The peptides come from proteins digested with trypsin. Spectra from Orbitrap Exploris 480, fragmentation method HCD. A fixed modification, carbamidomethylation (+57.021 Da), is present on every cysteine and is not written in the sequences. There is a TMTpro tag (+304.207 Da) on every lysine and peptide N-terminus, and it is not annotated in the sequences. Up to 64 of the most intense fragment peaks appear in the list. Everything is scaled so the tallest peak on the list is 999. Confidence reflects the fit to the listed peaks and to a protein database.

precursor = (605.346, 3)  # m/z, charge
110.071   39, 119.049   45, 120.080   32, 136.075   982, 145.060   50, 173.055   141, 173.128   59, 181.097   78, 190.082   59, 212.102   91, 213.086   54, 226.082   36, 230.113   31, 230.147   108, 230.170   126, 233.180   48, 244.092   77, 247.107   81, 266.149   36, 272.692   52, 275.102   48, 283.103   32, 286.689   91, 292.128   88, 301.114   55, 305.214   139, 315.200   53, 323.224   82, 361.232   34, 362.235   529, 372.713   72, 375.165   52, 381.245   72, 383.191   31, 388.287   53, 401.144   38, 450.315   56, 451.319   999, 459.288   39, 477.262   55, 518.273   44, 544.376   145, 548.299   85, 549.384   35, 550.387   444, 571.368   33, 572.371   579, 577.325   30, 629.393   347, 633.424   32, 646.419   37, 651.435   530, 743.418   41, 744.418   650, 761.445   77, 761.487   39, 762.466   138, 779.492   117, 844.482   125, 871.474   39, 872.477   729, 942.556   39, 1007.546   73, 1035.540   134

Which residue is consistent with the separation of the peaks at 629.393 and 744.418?
The two peaks differ by 115.025; this matches aspartate (D), residue mass 115.027.

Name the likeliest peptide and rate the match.
GPLGDQYQTVK
Confidence in the match: 0.99

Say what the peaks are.
m/z 451.319: y1
m/z 550.387: y2
m/z 651.435: y3
m/z 779.492: y4
m/z 942.556: y5
m/z 362.235: b1
m/z 459.288: b2
m/z 572.371: b3
m/z 629.393: b4
m/z 744.418: b5
m/z 872.477: b6
m/z 1035.540: b7
m/z 633.424: y3-H2O
m/z 761.487: y4-H2O
m/z 762.466: y4-NH3
m/z 381.245: y4-H2O++
m/z 544.376: a3
m/z 844.482: a6
m/z 1007.546: a7
m/z 145.060: int(GD-CO)
m/z 173.055: int(GD)
m/z 212.102: int(QT-H2O)
m/z 230.113: int(QT)
m/z 244.092: int(DQ)
m/z 292.128: int(QY)
m/z 301.114: int(GDQ)
m/z 383.191: int(PLGD)
m/z 136.075: imm(Y)
m/z 305.214: tag ion

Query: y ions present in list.
y1, y2, y3, y4 and y5.

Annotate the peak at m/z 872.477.
At m/z 872.477 the ion is b6, which denotes the first 6 residues (GPLGDQ), charge 1+.

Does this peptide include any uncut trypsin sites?
The peptide contains none.